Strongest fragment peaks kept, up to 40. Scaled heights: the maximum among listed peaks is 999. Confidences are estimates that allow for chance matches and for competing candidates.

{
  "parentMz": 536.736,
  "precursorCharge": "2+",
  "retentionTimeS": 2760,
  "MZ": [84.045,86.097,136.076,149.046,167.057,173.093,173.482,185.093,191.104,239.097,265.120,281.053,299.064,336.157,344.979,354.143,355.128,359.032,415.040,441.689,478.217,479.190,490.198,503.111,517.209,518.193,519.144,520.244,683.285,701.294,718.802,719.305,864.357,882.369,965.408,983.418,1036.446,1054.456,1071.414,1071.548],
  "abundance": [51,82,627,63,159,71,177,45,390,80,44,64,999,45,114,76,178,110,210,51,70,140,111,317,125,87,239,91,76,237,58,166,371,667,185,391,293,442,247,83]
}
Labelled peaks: 191.10 y2, 719.31 b6, 882.37 b7, 983.42 b8, 173.09 y2-H2O, 336.16 y3-H2O, 520.24 y5-H2O, 354.14 b3-H2O, 355.13 b3-NH3, 517.21 b4-H2O, 518.19 b4-NH3, 701.29 b6-H2O, 864.36 b7-H2O, 965.41 b8-H2O, 185.09 internal PS, 265.12 internal YT, 84.05 Imm-Q-NH3, 136.08 Imm-Y
Leading candidate: QQDYPSYTA
How sure: fairly confident, 90%
Other candidates: none in contention
Molecular formula: C47H65N11O18; Calculated monoisotopic mass: 1071.4509 Da; Backbone bonds with an ion: 3 of 8; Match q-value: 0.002; Source protein: Protein phosphatase EYA4 (EYA4, O95677); Position in protein: 267-275; Precursor neutral mass: 1071.457 Da; Residues the ladder does not order: Q1-S6

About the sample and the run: The biological material was derived from Homo sapiens. Sample details: run type: fraction series; strain: SK-N-MC expressing HLA-A*02:01; material: cells; health: Ewing sarcoma; treatment: untreated; extract: HLA class I peptides (bb7.2 immunoprecipitation); fraction: 1. Was there a digestion step? No, the peptides were measured without protease treatment. For these measurements the instrument was Orbitrap Fusion.